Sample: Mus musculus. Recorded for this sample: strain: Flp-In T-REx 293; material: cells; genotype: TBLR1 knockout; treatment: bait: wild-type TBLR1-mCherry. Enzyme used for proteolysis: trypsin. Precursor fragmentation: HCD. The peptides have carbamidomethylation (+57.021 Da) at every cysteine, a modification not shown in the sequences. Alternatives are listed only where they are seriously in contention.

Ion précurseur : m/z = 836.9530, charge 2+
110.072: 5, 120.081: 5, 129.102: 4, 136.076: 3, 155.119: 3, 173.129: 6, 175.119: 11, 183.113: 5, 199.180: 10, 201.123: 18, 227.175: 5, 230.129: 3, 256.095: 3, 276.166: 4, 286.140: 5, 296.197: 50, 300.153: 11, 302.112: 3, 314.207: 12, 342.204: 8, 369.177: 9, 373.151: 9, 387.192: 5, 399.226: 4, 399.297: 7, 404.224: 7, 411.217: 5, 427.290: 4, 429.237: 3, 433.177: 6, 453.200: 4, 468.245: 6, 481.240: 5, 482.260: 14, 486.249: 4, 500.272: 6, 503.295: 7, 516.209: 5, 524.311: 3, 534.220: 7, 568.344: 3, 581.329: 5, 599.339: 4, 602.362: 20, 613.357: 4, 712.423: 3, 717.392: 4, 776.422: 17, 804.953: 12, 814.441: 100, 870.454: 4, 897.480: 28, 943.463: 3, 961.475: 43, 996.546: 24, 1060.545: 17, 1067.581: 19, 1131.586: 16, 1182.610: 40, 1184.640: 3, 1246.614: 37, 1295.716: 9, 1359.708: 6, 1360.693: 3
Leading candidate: LSLIDAVM[Oxidation]PDVVQTR, 0.99
PTMs: oxidation on M8 | Theoretical neutral mass: 1671.8866 Da | Mass error: +2.9 ppm | Share of listed intensity explained: 79%
Explained peaks:
  814.441 y7
  296.197 b3-H2O
  961.475 y8
  1182.610 y11-CH4SO
  1246.614 y11
  897.480 y8-CH4SO
  996.546 y9-CH4SO
  602.362 y5
  1067.581 y10-CH4SO
  201.123 b2
  1060.545 y9
  1131.586 y10
  804.953 precursor-CH4SO++
  314.207 b3
  175.119 y1
  300.153 internal IDA
  199.180 internal LI-CO
  342.204 internal LID
  503.295 y4
  399.297 a4
  404.224 y3
  173.129 a2
  433.177 internal DAVM[Oxidation]
  1359.708 y12
  286.140 internal DAV
  183.113 b2-H2O
  227.175 internal LI
  481.240 y8++
  427.290 b4
  399.226 internal IDAV
  613.357 b6
  276.166 y2
  717.392 y6
  524.311 b5-H2O
  429.237 internal SLID
  712.423 b7
  943.463 y8-H2O